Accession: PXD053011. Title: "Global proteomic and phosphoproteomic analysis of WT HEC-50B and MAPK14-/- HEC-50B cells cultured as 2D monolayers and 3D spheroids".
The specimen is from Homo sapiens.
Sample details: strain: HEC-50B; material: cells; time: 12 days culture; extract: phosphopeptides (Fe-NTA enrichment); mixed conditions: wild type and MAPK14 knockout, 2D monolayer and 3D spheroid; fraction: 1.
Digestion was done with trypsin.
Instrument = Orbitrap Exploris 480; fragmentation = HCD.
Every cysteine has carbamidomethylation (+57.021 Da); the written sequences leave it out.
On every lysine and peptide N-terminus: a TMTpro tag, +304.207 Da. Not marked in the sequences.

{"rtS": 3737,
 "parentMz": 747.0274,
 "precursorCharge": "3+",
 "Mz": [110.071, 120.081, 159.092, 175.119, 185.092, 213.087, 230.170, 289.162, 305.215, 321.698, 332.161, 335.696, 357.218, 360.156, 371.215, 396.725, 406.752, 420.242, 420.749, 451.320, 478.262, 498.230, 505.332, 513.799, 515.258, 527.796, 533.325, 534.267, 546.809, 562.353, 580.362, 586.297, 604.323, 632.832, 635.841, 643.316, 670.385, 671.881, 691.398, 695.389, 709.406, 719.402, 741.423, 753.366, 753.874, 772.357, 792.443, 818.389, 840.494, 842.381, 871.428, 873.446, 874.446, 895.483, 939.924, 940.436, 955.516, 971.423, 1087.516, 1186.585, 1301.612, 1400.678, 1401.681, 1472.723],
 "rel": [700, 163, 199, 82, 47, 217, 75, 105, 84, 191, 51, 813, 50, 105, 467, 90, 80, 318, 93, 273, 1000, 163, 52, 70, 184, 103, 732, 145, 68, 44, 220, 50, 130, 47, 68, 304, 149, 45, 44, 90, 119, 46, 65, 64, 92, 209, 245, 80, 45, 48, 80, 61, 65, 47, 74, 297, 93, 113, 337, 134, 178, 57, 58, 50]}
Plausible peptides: {"DLHAVDVFS[+79.9663]VEGAPENR": "very high, 99%"}
Modified residues: phosphorylation on S9; Formula: C88[13C]7H149N24[15N]2O34P; Calculated monoisotopic mass: 2238.0643 Da; Explained intensity: 66%; Cleavages seen: 14 of 16; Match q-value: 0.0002; Protein: Zinc finger protein 618 (ZNF618, Q5T7W0); Protein positions: 208-224; Protein's organism: Homo sapiens; Observed mass: 2238.060 Da
Fragment assignments: 110.071 immonium H, 120.081 immonium F, 175.119 y1, 289.162 y2, 305.215 whole tag, 335.696 b3^2, 371.215 b4^2, 420.242 b1, 420.749 b5^2, 478.262 b6^2, 498.230 y4-NH3, 505.332 a2, 515.258 y4, 527.796 b7^2, 533.325 b2, 586.297 y5, 635.841 b9-H3PO4^2, 643.316 y6, 670.385 b3, 741.423 b4, 772.357 y7, 818.389 b12-H2O^2, 840.494 b5, 871.428 y8, 955.516 b6, 1087.516 y10-H3PO4, 1186.585 y11-H3PO4, 1301.612 y12-H3PO4, 1400.678 y13-H3PO4, 1401.681 y13-H3PO4+i